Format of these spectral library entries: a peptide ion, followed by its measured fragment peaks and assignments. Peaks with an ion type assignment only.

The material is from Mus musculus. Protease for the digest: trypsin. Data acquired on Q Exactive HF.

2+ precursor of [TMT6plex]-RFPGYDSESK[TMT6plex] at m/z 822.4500
1. 102.056:139 (imm(E))
2. 112.087:32 (imm(R-NH3))
3. 230.171:999 (intact tag)
4. 376.276:156 (y1)
5. 386.272:453 (b1)
6. 433.172:64 (int PGYD)
7. 463.307:255 (y2)
8. 483.256:24 (b6^2)
9. 505.347:156 (a2)
10. 516.313:146 (b2-NH3)
11. 533.341:105 (b2)
12. 592.352:75 (y3)
13. 661.378:30 (y4-H2O)
14. 670.392:22 (b4-NH3)
15. 679.384:367 (y4)
16. 794.409:78 (y5)
17. 813.931:245 (precursor-NH3^2)
18. 833.453:37 (b5-NH3)
19. 850.474:25 (b5)
20. 948.479:167 (b6-NH3)
21. 957.473:20 (y6)
22. 965.507:508 (b6)
23. 1014.496:65 (y7)
24. 1111.548:222 (y8)
25. 1153.585:33 (a8)
26. 1164.555:32 (b8-NH3)
27. 1181.573:70 (b8)
28. 1240.610:58 (y9-H2O)
29. 1258.614:87 (y9)
Estimated confidence: almost certain

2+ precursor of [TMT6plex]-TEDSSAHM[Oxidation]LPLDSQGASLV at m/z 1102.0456
1. 101.072:29 (imm(Q))
2. 110.072:629 (imm(H))
3. 198.088:46 (int GAS-H2O)
4. 216.098:92 (int GAS)
5. 230.171:380 (intact tag)
6. 273.120:51 (int SQG)
7. 303.224:31 (a1)
8. 326.171:334 (int PLD)
9. 331.218:66 (b1)
10. 344.159:32 (int SQGA)
11. 388.148:38 (int DSQG)
12. 413.204:101 (int PLDS)
13. 460.261:93 (b2)
14. 541.262:86 (int PLDSQ)
15. 575.289:445 (b3)
16. 598.284:60 (int PLDSQG)
17. 609.288:129 (b9^2)
18. 662.321:100 (b4)
19. 731.341:92 (b5-H2O)
20. 749.353:369 (b5)
21. 771.873:34 (b12^2)
22. 792.397:265 (a6)
23. 802.380:127 (b6-H2O)
24. 820.391:999 (b6)
25. 929.455:273 (a7)
26. 939.441:43 (b7-H2O)
27. 957.450:560 (b7)
28. 1040.488:362 (b8-CH4SO)
29. 1104.486:119 (b8)
30. 1153.570:156 (b9-CH4SO)
31. 1217.568:52 (b9)
Estimated confidence: almost certain

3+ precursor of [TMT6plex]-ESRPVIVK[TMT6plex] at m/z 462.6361
1. 102.056:38 (imm(E))
2. 112.088:135 (imm(R-NH3))
3. 169.134:461 (int PV-CO)
4. 197.129:237 (int PV)
5. 230.170:785 (intact tag)
6. 244.141:59 (int SR)
7. 301.677:216 (b3^2)
8. 310.212:133 (int PVI)
9. 331.218:167 (a1)
10. 341.690:201 (b4-NH3^2)
11. 350.204:30 (b4^2)
12. 359.213:365 (b1)
13. 376.276:831 (y1)
14. 399.739:86 (b5^2)
15. 418.251:48 (a2)
16. 428.234:54 (b2-H2O)
17. 446.246:151 (b2)
18. 456.280:84 (b6^2)
19. 475.345:875 (y2)
20. 505.813:64 (b7^2)
21. 514.347:283 (y7^2)
22. 585.320:999 (b3-NH3)
23. 588.429:503 (y3)
24. 602.348:38 (b3)
25. 682.373:89 (b4-NH3)
26. 687.498:127 (y4)
27. 781.442:350 (b5-NH3)
28. 784.551:340 (y5)
29. 883.559:76 (a6)
30. 894.528:94 (b6-NH3)
31. 911.553:42 (b6)
Estimated confidence: almost certain